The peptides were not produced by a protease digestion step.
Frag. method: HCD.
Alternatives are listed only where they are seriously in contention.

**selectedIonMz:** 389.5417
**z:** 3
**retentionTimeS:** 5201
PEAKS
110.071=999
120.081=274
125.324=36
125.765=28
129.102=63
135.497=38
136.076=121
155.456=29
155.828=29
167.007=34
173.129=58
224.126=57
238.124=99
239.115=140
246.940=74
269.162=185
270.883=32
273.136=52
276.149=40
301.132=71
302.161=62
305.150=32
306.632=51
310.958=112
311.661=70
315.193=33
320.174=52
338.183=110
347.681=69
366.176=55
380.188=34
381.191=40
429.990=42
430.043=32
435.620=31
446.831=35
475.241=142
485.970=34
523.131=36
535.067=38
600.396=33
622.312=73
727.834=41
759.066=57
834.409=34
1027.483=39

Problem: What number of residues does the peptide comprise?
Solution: Residue count: 9.

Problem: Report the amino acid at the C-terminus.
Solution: That is leucine or isoleucine (L/I).

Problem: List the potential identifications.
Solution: {"HTVHFIYHL": 0.99}

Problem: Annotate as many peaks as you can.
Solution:
y(2): 269.162
b(2): 239.115
b(3): 338.183
b(4): 475.241
b(4)(2+): 238.124
b(5): 622.312
b(5)(2+): 311.661
b(3)-H2O: 320.174
int. YH-CO: 273.136
int. YH: 301.132
imm. H: 110.071
imm. F: 120.081
imm. Y: 136.076

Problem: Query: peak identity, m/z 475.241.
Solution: What appears at m/z 475.241 is b(4), namely the first 4 residues (HTVH), charge 1+.

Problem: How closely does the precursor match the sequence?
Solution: Using the theoretical m/z of 389.5417, one obtains an error of 0.0 ppm.

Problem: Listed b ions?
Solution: b2, b3, b4 and b5.